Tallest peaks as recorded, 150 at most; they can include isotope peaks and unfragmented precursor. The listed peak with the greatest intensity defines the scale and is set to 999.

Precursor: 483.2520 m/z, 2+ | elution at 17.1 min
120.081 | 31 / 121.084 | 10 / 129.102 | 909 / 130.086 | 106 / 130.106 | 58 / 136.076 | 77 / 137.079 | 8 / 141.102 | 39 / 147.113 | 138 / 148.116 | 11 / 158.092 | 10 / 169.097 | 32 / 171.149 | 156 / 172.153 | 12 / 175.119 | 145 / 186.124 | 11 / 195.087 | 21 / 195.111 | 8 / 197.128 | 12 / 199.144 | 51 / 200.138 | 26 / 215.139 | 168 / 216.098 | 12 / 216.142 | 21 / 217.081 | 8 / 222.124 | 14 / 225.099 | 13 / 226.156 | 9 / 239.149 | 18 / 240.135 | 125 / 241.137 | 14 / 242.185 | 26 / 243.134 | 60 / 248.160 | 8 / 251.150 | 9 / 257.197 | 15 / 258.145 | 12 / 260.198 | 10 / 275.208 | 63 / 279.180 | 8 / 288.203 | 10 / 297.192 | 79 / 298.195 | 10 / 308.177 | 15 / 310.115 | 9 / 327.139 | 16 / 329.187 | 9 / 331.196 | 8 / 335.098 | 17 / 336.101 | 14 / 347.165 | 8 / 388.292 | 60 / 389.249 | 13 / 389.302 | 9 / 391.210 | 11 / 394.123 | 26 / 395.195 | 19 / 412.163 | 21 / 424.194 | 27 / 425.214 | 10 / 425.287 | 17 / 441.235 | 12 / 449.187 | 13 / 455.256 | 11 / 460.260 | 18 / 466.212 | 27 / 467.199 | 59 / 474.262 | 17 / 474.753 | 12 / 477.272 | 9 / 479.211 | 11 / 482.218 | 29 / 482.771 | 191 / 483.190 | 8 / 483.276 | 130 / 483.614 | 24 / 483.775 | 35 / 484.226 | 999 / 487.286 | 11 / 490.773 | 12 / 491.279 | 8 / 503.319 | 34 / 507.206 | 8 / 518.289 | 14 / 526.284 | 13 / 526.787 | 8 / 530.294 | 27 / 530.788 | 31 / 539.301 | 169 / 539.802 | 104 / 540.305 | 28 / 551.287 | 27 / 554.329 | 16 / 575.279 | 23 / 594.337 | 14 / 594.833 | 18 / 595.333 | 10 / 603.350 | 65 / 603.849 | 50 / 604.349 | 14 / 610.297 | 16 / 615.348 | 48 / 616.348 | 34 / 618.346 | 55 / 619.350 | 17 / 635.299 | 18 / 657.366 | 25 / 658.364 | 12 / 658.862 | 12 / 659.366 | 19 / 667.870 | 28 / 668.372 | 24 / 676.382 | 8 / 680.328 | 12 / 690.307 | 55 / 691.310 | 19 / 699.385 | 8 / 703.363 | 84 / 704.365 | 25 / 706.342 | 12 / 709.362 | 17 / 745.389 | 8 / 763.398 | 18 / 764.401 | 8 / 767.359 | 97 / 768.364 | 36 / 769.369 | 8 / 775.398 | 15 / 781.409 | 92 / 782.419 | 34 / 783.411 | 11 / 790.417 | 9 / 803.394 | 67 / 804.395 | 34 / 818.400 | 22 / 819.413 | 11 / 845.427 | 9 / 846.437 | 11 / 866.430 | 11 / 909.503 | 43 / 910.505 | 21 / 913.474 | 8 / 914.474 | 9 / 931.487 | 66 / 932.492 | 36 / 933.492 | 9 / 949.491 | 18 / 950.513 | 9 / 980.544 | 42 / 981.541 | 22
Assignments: 147.113: y1; 248.160: y2; 395.195: y3; 551.287: y5; 680.328: y6; 767.359: y7; 866.430: y8; 199.144: b2; 129.102: y1-H2O; 130.086: y1-NH3; 331.196: y3-CH4SO; 487.286: y5-CH4SO; 703.363: y7-CH4SO; 171.149: a2; 130.106: y1-H2O M+1; 148.116: y1 M+1; 172.153: a2 M+1; 704.365: y7-CH4SO M+1; 768.364: y7 M+1; 769.369: y7 M+2
Proposed peptide: VVSEGVM(+15.99)TK
ID confidence: 90%
Molecular formula: C40H72N10O15S | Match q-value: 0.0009 | Taxon: Dicentrarchus labrax

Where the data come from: The biological source of the sample is Dicentrarchus labrax. Sample details: material: blood serum. Digest: trypsin. Acquisition was done on Orbitrap Exploris 480.